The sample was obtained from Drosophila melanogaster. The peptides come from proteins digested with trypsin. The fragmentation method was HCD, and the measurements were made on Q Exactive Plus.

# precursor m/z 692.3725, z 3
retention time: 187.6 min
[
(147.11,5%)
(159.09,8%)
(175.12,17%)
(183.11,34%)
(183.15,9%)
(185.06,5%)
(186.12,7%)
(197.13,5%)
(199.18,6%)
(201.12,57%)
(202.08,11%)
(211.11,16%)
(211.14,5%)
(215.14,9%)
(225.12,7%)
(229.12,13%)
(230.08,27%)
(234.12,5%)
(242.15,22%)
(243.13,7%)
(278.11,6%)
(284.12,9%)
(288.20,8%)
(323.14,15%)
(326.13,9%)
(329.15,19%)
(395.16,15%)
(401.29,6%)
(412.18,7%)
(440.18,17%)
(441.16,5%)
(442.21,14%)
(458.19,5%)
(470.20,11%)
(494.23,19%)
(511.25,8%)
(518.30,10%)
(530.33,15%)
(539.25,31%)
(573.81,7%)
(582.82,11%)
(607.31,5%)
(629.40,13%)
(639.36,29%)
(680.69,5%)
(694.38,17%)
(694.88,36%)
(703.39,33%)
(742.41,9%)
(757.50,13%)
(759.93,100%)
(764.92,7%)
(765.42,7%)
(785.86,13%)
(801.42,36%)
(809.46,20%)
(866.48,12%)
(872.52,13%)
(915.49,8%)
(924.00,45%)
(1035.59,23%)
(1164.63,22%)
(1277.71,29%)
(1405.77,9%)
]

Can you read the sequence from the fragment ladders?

Converting the precursor at m/z 692.3725 (3+) to neutral mass gives 2074.096 Da.

The y series is read from the C-terminus and starts from water plus a proton (19.018):
y1 175.12: +156.10 = R
y2 288.20: +113.08 = L/I
y3 401.29: +113.09 = L/I
y4 530.33: +129.04 = E
y5 629.40: +99.07 = V
y6 757.50: +128.10 = K
y7 872.52: +115.02 = D
y8 1035.59: +163.07 = Y
y9 1164.63: +129.04 = E
y10 1277.71: +113.08 = L/I
y11 1405.77: +128.06 = Q
From the last y ion to the whole peptide (MH+): 669.33 = unidentified residues

b series (read from the N-terminus; start 1.007, a proton):
b2 229.12: +228.11 = a gap, perhaps D + L/I, or E + V, or M + P
b4 458.19: +229.07 = a gap, perhaps D + N

Given the precursor mass, the b ion at 458.19 and the y ion at 1405.77 break bonds that are 212.15 apart: a gap, perhaps L/I + V

The steps fix <gap 228.11><gap 229.07><gap 212.15>QLEYDKVELLR, where a mass stands for residues that they leave open. L = Leu or Ile.

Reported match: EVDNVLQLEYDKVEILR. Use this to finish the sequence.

- EV: calculated 228.111, observed 228.11
- DN: calculated 229.070, observed 229.07
- VL: calculated 212.152, observed 212.15
The whole peptide comes to 2074.095 Da, against 2074.096 measured.

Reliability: almost certain
What each peak is:
175.12: y1 +R
288.20: y2 +L
401.29: y3 +I
530.33: y4 +E
629.40: y5 +V
757.50: y6 +K
872.52: y7 +D
1035.59: y8 +Y
518.30: y8 2+
1164.63: y9 +E
582.82: y9 2+
1277.71: y10 +L
639.36: y10 2+
1405.77: y11 +Q
703.39: y11 2+
759.93: y12 2+ +L
809.46: y13 2+ +V
866.48: y14 2+ +N
924.00: y15 2+ +D
229.12: b2 +EV
458.19: b4 +DN
573.81: y9-H2O 2+
694.38: y11-H2O 2+
694.88: y11-NH3 2+
915.49: y15-NH3 2+
211.11: b2-H2O
326.13: b3-H2O
440.18: b4-H2O
441.16: b4-NH3
539.25: b5-H2O
201.12: a2
202.08: int. DN-CO
215.14: int. LE-CO
225.12: int. LE-H2O
230.08: int. DN
242.15: int. LQ
243.13: int. LE
329.15: int. VDN